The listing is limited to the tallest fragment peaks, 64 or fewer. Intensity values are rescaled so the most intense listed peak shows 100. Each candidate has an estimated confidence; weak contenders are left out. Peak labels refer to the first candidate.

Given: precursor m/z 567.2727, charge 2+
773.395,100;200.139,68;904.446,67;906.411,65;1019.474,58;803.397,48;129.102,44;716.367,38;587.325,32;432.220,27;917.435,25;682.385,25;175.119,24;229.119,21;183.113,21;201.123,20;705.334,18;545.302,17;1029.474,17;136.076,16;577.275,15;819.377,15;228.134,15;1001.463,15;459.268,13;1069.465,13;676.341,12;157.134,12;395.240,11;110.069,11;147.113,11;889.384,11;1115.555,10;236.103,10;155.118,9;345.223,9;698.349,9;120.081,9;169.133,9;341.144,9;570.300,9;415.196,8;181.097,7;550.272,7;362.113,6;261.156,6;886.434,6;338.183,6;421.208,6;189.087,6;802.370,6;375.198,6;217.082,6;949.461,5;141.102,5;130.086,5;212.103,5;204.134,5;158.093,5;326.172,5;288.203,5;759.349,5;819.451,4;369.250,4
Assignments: 129.102 -> y1-H2O | 130.086 -> y1-NH3 | 147.113 -> y1 | 200.139 -> a2 | 228.134 -> b2 | 261.156 -> y2 | 362.113 -> int(SNC[Carbamidomethyl]) | 375.198 -> y3 | 415.196 -> y4-NH3 | 432.220 -> y4 | 545.302 -> y5 | 705.334 -> y6 | 759.349 -> b7 | 819.377 -> y7 | 889.384 -> y8-NH3 | 906.411 -> y8
First choice: NLSNC[Carbamidomethyl]LGNNK
Est. probability: 99%
Elemental formula: C44H76N16O17S
Calculated mass: 1132.5295 Da
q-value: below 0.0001
Measured neutral mass: 1132.531 Da
Residues whose order the peaks leave open: N1-L2
Probable second peptide in the scan: LDTSEQNGIR, charge 2, m/z 566.78; its peaks: 175.119 -> y1 | 229.119 -> b2 | 288.203 -> y2 | 345.223 -> y3 | 459.268 -> y4 | 587.325 -> y5 | 716.367 -> y6 | 803.397 -> y7 | 904.446 -> y8 | 1019.474 -> y9

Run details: Conditions of this sample: organism: Cuerna striata; material: spermatostyles (pooled from several males); extract: SDS-PAGE gel slice, in-gel tryptic digest; fraction: gel slice 3. Digestion: trypsin. Note that the instrument was Orbitrap Fusion Lumos.